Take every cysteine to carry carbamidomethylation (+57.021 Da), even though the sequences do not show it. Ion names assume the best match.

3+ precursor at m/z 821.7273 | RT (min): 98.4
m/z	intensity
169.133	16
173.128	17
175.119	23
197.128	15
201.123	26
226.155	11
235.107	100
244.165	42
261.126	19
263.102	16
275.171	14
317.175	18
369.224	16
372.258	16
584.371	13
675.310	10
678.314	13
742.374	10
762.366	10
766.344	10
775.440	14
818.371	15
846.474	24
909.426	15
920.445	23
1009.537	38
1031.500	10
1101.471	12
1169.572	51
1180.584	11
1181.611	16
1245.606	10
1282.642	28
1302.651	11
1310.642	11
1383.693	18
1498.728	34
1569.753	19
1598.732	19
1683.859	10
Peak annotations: y2 +PK 244.165; y3 +K 372.258; y6 +QQF 775.440; y7 +A 846.474; y8 +Y 1009.537; y9 +C 1169.572; y10 +L 1282.642; y11 +T 1383.693; y12 +D 1498.728; y13 +A 1569.753; b2 +DF 263.102; y2-H2O 226.155; a2 235.107; int. SL-CO 173.128; int. SL 201.123; int. LM[+15.9949] 261.126
Best hit: DFNGSLM[+15.9949]LADTLCYAQQFKPK
Confidence: 99%
Lower-ranked matches: n/a
Modifications: oxidation on M7 | Theoretical neutral mass: 2462.1610 Da | Mass error: -0.4 ppm | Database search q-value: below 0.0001 | Protein: Cytosol aminopeptidase (g.22067, A0A1B6F8M8) | Residues: 384-404 | Measured neutral mass: 2462.160 Da | Order not shown by the fragments: D1-F2, N3-L8, Q16-F18, P20-K21

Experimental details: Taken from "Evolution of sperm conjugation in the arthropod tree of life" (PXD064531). The sample: organism: Cuerna striata; material: spermatostyles (pooled from several males); extract: SDS-PAGE gel slice, in-gel tryptic digest; fraction: gel slice 2. The protease used was trypsin. The peptides were measured on Orbitrap Fusion Lumos.